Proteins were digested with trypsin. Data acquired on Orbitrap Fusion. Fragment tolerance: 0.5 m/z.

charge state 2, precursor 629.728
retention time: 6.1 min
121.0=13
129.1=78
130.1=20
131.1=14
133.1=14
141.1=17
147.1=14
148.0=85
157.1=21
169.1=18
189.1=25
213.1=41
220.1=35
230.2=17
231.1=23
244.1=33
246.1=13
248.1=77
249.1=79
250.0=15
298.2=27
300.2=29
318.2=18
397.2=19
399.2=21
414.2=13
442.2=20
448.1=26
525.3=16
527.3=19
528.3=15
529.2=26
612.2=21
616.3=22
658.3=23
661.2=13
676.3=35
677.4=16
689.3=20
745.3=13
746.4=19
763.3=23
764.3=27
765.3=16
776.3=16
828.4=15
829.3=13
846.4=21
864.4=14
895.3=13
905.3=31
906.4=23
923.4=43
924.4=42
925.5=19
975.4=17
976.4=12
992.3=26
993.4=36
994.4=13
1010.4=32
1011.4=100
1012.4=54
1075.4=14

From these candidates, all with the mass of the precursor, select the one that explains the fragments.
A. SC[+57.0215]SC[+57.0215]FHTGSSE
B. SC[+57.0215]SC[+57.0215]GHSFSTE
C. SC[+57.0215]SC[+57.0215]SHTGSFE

The answer is B.

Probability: 0.99
Ions assigned: y1+ at 148.0, a2+ at 220.1, y2-H2O+ at 231.1, b2+ at 248.1, y2+ at 249.1, y3-H2O+ at 318.2, a6+ at 661.2, b6+ or y6-H2O+ at 689.3, y7+ at 764.3, y7+ iso1 at 765.3, b7+ at 776.3, a8+ at 895.3, b8-H2O+ at 905.3, b8+ at 923.4, y8+ at 924.4, y8+ iso1 at 925.5, b9-H2O+ at 992.3, b9+ at 1010.4, y9+ at 1011.4, y9+ iso1 at 1012.4